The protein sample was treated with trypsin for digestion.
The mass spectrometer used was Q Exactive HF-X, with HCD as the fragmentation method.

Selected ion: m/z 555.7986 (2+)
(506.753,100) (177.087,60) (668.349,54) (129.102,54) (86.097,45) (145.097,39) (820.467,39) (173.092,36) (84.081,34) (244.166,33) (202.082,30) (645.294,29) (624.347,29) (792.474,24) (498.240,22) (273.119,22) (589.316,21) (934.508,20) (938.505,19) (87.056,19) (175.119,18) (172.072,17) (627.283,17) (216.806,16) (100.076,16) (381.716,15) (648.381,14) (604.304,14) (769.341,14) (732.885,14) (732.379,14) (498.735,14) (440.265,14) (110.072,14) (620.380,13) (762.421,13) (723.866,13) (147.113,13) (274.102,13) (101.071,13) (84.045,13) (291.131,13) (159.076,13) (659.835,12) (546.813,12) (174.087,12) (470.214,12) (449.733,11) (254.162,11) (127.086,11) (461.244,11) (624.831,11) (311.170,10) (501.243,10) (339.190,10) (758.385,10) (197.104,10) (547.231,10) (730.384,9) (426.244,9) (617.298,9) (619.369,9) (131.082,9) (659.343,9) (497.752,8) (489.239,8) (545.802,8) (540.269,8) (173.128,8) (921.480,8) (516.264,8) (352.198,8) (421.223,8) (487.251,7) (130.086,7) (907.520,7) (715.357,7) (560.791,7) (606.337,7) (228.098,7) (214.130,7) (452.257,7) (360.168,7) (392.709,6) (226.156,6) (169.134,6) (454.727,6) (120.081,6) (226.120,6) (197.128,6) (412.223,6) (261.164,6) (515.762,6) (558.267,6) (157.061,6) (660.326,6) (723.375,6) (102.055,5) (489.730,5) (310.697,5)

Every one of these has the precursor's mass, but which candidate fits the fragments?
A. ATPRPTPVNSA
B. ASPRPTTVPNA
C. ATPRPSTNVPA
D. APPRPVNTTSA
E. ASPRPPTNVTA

Choose A, ATPRPTPVNSA.

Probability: 0.99
Fragment ions: 87.056 imm(N); 145.097 a2; 159.076 y2-18; 173.092 b2; 177.087 y2; 273.119 y3-18; 274.102 y3-17; 291.131 y3; 311.170 int(PVN); 352.198 b7-18^2; 412.223 y8-18^2; 426.244 b4; 461.244 y9-17^2; 487.251 y5; 606.337 b6-18; 624.347 b6; 648.381 int(PRPTPV); 792.474 a8; 820.467 b8; 921.480 y9-17; 934.508 b9; 938.505 y9